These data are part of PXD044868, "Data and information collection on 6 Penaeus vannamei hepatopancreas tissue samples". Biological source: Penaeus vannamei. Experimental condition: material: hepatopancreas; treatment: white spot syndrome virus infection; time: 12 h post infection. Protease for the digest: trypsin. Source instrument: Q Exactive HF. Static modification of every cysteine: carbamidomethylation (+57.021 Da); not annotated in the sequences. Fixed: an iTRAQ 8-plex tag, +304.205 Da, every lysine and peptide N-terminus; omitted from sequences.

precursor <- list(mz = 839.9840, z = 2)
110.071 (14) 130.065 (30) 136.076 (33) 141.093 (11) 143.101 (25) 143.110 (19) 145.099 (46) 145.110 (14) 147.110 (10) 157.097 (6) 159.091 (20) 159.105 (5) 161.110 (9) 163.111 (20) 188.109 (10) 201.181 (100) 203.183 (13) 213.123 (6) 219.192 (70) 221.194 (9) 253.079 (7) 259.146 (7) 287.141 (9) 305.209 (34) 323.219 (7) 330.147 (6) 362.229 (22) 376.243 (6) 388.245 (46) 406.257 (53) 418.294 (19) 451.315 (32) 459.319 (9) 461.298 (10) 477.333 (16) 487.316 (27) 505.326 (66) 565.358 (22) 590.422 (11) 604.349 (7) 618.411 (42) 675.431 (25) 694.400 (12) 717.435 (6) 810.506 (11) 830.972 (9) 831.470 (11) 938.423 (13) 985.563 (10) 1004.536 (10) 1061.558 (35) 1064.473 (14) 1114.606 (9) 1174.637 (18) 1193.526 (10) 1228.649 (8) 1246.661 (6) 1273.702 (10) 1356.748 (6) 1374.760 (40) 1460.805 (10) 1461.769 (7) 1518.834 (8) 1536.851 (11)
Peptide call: TVIGYFENK
Probability correct: 0.99
Other candidates: none
PTMs: only the fixed ones
Theoretical neutral mass: 1677.9551 Da
Error: -1.0 ppm
Cleavages seen: 7 of 8
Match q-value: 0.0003
Observed mass: 1677.953 Da
Order not fixed by the main ion series: Y5-F6
Fragment annotation: 505.33 (b2), 406.26 (b1), 618.41 (b3), 1061.56 (y6), 305.21 (whole tag), 136.08 (imm(Y)), 451.32 (y1), 487.32 (b2-H2O), 675.43 (b4), 565.36 (y2), 1174.64 (y7), 477.33 (a2), 694.40 (y3), 590.42 (a3), 831.47 (precursor-NH3++), 1273.70 (y8), 1004.54 (y5), 985.56 (b6), 1114.61 (b7), 830.97 (precursor-H2O++), 1228.65 (b8)